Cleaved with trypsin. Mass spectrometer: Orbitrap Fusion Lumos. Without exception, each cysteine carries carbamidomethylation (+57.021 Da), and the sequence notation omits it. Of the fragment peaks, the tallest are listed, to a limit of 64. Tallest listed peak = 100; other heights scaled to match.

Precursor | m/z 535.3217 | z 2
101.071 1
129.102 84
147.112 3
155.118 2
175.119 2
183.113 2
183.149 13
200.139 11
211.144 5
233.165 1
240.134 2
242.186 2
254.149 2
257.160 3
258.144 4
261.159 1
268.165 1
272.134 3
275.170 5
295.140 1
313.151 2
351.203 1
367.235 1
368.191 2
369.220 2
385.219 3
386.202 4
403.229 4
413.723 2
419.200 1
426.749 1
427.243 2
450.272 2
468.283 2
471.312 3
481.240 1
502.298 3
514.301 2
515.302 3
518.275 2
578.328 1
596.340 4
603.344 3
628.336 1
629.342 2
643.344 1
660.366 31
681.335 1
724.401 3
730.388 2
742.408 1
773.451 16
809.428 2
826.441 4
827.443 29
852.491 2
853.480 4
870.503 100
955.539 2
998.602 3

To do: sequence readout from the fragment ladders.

The 2+ precursor at m/z 535.3217 corresponds to a neutral mass of 1068.629 Da.

y ions, from the C-terminus, starting at water plus a proton (19.018):
y1 147.112: +128.094 = K
y2 275.170: +128.058 = Q
y3 403.229: +128.059 = Q
y4 502.298: +99.069 = V
y5 603.344: +101.046 = T
y6 660.366: +57.022 = G
y7 773.451: +113.085 = L/I
y8 870.503: +97.052 = P
y9 998.602: +128.099 = K
The gap from the last y ion to the whole peptide (MH+) is 71.03, which corresponds to A

So the match is AKPLGTVQQK, and its mass works out to 1068.629 Da. These steps cannot tell L from I.

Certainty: 99%
Ions assigned: 101.071: immonium Q, 129.102: y1-H2O, 147.112: y1, 183.113: b2-NH3, 183.149: internal PL-CO, 200.139: b2, 211.144: internal PL, 257.160: y2-H2O, 258.144: y2-NH3, 268.165: internal PLG, 275.170: y2, 385.219: y3-H2O, 386.202: y3-NH3, 403.229: y3, 426.749: y8-H2O^2+, 427.243: y8-NH3^2+, 450.272: b5-NH3, 468.283: internal PLGTV, 502.298: y4, 596.340: internal PLGTVQ, 603.344: y5, 643.344: y6-NH3, 660.366: y6, 773.451: y7, 852.491: y8-H2O, 853.480: y8-NH3, 870.503: y8, 998.602: y9